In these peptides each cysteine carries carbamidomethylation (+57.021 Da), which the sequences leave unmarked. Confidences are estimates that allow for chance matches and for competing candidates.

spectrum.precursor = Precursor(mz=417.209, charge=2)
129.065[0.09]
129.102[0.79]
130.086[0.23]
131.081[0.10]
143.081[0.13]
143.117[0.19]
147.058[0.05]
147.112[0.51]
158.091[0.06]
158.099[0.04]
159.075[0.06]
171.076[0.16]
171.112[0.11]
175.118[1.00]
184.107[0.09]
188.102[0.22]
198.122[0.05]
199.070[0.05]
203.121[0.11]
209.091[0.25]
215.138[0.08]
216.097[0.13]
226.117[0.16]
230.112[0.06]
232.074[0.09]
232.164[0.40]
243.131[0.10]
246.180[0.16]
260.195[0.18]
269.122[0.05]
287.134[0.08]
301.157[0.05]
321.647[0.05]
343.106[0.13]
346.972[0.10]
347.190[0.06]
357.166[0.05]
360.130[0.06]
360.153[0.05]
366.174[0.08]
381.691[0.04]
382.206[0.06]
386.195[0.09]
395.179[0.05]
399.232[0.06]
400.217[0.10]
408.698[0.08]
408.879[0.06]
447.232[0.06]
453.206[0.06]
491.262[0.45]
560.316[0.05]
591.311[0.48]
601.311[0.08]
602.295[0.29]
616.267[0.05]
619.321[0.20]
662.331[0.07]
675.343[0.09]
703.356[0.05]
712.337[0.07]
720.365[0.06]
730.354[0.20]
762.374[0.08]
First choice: ASDIHYK (leaning, 75%); else something else (doubtful, 25%)
Observed mass: 832.403 Da
What each peak is: 147.112 y1; 447.232 y3; 560.316 y4; 675.343 y5; 762.374 y6; 381.691 y6(2+); 159.075 b2; 129.102 y1-18; 130.086 y1-17; 131.081 a2; 408.698 p-17(2+)

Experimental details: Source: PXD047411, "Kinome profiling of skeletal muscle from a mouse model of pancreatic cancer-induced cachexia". This sample is of Mus musculus origin. Conditions of this sample: strain: C57BL/6J; material: quadriceps muscle; extract: multiplexed kinase inhibitor bead enrichment. The digestion used trypsin. Which instrument and fragmentation? Q Exactive HF and HCD.